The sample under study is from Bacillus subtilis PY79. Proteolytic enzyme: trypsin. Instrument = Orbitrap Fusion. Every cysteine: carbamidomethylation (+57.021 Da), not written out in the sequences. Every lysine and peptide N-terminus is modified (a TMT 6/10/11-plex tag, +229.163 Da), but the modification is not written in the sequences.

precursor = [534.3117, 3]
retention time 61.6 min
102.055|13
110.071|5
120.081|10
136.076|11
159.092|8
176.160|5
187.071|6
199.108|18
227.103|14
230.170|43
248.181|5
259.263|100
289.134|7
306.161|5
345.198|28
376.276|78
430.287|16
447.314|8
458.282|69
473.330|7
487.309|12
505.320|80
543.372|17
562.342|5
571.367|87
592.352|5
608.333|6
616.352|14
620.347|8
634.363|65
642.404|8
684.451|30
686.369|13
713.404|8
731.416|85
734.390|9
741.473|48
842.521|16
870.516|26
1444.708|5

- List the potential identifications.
  DLILGEPEEK
Probability correct: 99%

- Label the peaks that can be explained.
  [(571.367, "b3"), (731.416, "y4"), (505.320, "y2"), (376.276, "y1"), (458.282, "b2"), (634.363, "y3"), (741.473, "b5"), (230.170, "whole tag"), (684.451, "b4"), (345.198, "b1"), (870.516, "b6"), (199.108, "int. EP-CO"), (543.372, "a3"), (430.287, "a2"), (842.521, "a6"), (616.352, "y3-H2O"), (227.103, "int. EP"), (102.055, "immonium E"), (487.309, "y2-H2O"), (713.404, "y4-H2O"), (187.071, "int. GE")]